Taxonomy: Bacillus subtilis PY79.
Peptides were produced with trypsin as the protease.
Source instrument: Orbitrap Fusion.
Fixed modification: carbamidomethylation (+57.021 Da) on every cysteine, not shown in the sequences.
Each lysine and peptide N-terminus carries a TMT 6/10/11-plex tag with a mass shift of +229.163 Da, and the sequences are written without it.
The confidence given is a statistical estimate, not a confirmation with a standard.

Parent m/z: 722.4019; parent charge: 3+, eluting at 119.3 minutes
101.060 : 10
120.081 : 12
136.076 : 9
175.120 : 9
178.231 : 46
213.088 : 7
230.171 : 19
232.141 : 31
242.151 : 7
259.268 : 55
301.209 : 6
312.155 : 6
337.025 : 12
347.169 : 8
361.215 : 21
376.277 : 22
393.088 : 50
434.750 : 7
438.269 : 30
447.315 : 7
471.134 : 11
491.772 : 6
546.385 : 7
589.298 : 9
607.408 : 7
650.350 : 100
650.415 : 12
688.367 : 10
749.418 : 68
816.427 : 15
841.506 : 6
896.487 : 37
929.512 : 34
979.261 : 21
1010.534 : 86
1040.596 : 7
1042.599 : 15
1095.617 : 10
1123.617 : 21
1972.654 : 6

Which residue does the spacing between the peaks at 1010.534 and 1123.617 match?
The gap amounts to 113.083; the matching residue is leucine or isoleucine (L/I) at residue mass 113.084.

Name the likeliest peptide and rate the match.
1. AHPDVFNILLQVLEDGR (confidence 0.99)

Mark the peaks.
- 120.081: imm(F)
- 175.120: y1
- 213.088: internal PD
- 230.171: whole tag
- 232.141: y2
- 242.151: internal LQ
- 301.209: b1
- 312.155: internal PDV
- 347.169: y3
- 438.269: b2
- 589.298: y5
- 650.350: b4
- 688.367: y6
- 749.418: b5
- 816.427: y7
- 896.487: b6
- 929.512: y8
- 1010.534: b7
- 1042.599: y9
- 1095.617: a8
- 1123.617: b8